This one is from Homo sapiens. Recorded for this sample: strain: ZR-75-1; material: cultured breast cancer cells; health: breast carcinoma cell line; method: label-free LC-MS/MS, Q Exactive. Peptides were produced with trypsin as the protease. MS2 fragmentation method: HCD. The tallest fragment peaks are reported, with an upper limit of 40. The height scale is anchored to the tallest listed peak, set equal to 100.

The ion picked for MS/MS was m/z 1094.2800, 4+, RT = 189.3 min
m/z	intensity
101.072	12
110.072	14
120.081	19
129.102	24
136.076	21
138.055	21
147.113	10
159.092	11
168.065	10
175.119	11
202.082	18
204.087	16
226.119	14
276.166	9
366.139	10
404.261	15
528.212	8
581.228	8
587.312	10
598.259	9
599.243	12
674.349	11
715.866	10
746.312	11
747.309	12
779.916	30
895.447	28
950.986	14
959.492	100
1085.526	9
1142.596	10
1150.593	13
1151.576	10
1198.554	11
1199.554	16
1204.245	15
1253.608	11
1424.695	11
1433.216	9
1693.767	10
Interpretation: SNTGGQAFPQC[Carbamidomethyl]VFDHWQILPGDPFDNSSRPSQVVAETRK with an M+1 precursor
Match confidence: 0.55
Could also be: other (0.45)
Neutral mass: 4373.091 Da (M+1 peak)
Assigned peaks: 101.072 imm Q, 110.072 imm H, 120.081 imm F, 129.102 y(1)-H2O, 147.113 y(1), 159.092 imm W, 202.082 b(2), 226.119 int. PQ, 404.261 y(3), 587.312 y(5)-NH3, 598.259 b(7)-H2O, 599.243 b(7)-NH3, 746.312 b(8)-NH3, 747.309 int. PQC[Carbamidomethyl]VFD, 779.916 y(14)²⁺, 950.986 y(17)-NH3²⁺, 959.492 y(17)²⁺, 1085.526 y(20)-NH3²⁺, 1150.593 y(21)²⁺, 1204.245 y(31)³⁺